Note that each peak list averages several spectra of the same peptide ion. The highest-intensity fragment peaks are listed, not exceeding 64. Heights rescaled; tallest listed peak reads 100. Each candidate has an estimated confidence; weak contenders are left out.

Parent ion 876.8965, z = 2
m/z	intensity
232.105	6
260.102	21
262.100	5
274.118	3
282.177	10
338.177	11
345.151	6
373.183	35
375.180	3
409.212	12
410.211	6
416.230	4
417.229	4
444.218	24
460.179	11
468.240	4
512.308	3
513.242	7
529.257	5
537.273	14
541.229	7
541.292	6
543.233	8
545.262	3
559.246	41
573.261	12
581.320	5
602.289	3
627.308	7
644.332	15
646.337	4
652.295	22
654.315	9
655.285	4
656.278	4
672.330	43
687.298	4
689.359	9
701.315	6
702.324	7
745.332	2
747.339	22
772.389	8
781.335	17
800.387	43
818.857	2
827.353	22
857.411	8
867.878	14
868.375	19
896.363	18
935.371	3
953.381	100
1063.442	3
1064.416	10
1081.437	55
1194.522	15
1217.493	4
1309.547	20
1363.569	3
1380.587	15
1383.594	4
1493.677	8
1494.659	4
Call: VC(cam)LADLQGDEDQAYR - 99%
Mods: carbamidomethylation on C2 | Chemical formula: C72H113N21O28S | Calculated monoisotopic mass: 1751.7785 Da | Stretches of unproven order: Y14-R15
What each peak is:
232.105	6	a2
260.102	21	b2
262.100	5	?
274.118	3	internal-C(cam)L
282.177	10	?
338.177	11	y2
345.151	6	internal-C(cam)LA
373.183	35	b3
375.180	3	?
409.212	12	y3
410.211	6	y3 isotope
416.230	4	a4
417.229	4	?
444.218	24	b4
460.179	11	internal-C(cam)LAD
468.240	4	?
512.308	3	?
513.242	7	?
529.257	5	?
537.273	14	y4
541.229	7	y9++
541.292	6	?
543.233	8	?
545.262	3	?
559.246	41	b5
573.261	12	?
581.320	5	?
602.289	3	?
627.308	7	?
644.332	15	a6
646.337	4	?
652.295	22	y5
654.315	9	b6-H2O
655.285	4	y11++
656.278	4	?
672.330	43	b6
687.298	4	?
689.359	9	?
701.315	6	?
702.324	7	?
745.332	2	?
747.339	22	y13++
772.389	8	a7
781.335	17	y6
800.387	43	b7
818.857	2	?
827.353	22	y14++
857.411	8	b8
867.878	14	prec-H2O++
868.375	19	prec-NH3++
896.363	18	y7
935.371	3	y8-H2O
953.381	100	y8
1063.442	3	y9-H2O
1064.416	10	y9-NH3
1081.437	55	y9
1194.522	15	y10
1217.493	4	?
1309.547	20	y11
1363.569	3	y12-NH3
1380.587	15	y12
1383.594	4	?
1493.677	8	y13
1494.659	4	y13 isotope

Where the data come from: Sample: Zea mays. Ion dissociation was performed by CID.